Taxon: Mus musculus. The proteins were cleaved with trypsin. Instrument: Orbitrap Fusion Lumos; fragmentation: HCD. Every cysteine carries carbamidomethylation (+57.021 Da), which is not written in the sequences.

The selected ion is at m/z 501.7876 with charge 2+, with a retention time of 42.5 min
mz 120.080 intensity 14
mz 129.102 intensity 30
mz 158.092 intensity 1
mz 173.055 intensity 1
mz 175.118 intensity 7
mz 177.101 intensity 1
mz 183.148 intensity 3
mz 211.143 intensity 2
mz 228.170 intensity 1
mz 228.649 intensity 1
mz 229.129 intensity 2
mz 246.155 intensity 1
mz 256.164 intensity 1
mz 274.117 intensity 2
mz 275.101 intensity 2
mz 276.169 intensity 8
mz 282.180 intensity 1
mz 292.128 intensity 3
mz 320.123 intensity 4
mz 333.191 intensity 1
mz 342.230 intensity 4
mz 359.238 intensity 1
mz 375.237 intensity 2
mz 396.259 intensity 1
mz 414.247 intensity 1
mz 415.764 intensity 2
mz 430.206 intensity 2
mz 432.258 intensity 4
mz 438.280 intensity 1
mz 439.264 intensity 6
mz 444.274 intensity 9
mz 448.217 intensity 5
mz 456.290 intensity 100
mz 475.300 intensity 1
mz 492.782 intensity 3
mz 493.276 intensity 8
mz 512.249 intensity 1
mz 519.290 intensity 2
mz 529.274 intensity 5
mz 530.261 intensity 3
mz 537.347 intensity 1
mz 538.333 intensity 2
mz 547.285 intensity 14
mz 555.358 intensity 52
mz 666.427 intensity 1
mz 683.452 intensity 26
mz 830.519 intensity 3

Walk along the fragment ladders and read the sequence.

The precursor, m/z 501.7876 with charge state 2+, has neutral mass 1001.561 Da.

y ions, from the C-terminus, starting at water plus a proton (19.018):
y1 175.118: +156.100 = R
y2 246.155: +71.037 = A
y3 359.238: +113.083 = L/I
y4 456.290: +97.052 = P
y5 555.358: +99.068 = V
y6 683.452: +128.094 = K
y7 830.519: +147.067 = F
Taking the last y ion from MH+ leaves 172.05 = maybe D + G; order not shown

Reading the b ions from the N-terminus, with a proton (1.007) as the start:
b2 173.055: +172.048 = maybe D + G; order not shown
b3 320.123: +147.068 = F
b4 448.217: +128.094 = K
b5 547.285: +99.068 = V

Result: [172.048]FKVPLAR, incomplete where a mass is shown. Any L could be I.

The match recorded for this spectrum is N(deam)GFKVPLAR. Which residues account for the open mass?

172.048 Da is N(deam)G, whose residues add up to 172.048.
Peptide mass: 1001.566 Da (calculated).

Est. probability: 0.99
Peaks accounted for:
imm F 120.080
y1-NH3 158.092
b2 173.055
y1 175.118
internal PL-CO 183.148
internal PL 211.143
internal KV 228.170
y4 2+ 228.649
y2-NH3 229.129
y2 246.155
internal FK 276.169
internal PLA 282.180
a3 292.128
b3 320.123
internal GFK 333.191
y6 2+ 342.230
y3 359.238
internal FKV 375.237
y7 2+ 415.764
b4-H2O 430.206
internal GFKV 432.258
y4-H2O 438.280
y4-NH3 439.264
y8 2+ 444.274
b4 448.217
y4 456.290
precursor-H2O 2+ 492.782
precursor-NH3 2+ 493.276
a5 519.290
b5-H2O 529.274
b5-NH3 530.261
y5-NH3 538.333
b5 547.285
y5 555.358
y6-NH3 666.427
y6 683.452
y7 830.519